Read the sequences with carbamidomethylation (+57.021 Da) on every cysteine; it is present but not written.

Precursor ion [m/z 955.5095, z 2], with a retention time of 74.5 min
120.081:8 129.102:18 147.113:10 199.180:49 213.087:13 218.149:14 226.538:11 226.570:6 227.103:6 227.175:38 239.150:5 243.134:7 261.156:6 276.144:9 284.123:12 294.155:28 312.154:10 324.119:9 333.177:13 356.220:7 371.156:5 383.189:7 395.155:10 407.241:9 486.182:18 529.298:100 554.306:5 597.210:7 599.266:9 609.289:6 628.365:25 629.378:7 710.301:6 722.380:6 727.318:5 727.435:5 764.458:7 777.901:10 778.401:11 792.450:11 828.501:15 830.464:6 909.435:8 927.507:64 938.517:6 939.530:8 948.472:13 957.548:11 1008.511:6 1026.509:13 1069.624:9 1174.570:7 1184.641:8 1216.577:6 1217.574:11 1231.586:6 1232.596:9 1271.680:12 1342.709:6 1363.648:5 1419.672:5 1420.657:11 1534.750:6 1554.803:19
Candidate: IIEPDASDIQTVVPVDAK (99%)
PTMs: none
Formula: C84H140N20O30
Share of listed intensity explained: 54%
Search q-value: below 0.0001
Source protein: Acetyl-CoA carboxylase, carboxyltransferase component (Subunits alpha and beta) (Ferpe_1626, H9UDU2)
Termini: one end was not made by the enzyme
Order not fixed by the main ion series: P4-D5, I9-T11, P14-V15
What each peak is: 129.102 y1-H2O, 147.113 y1, 199.180 a2, 213.087 internal PD, 218.149 y2, 227.103 internal EP, 227.175 b2, 243.134 internal IE, 284.123 internal PDA, 312.154 internal PVD, 333.177 y3, 356.220 b3, 371.156 internal PDAS, 383.189 internal PVDA, 486.182 internal PDASD, 529.298 y5, 599.266 internal PDASDI, 628.365 y6, 727.435 y7, 777.901 y15(2+), 778.401 y15(2+) M+1, 1069.624 y10, 1184.641 y11, 1271.680 y12, 1342.709 y13, 1554.803 y15

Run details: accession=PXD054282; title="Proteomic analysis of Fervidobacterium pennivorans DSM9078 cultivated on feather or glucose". The sample is from Fervidobacterium pennivorans DSM 9078. Conditions of this sample: strain: DSM 9078; genome: CP003260. Protease for the digest: trypsin. Spectrometer: Orbitrap Exploris 480.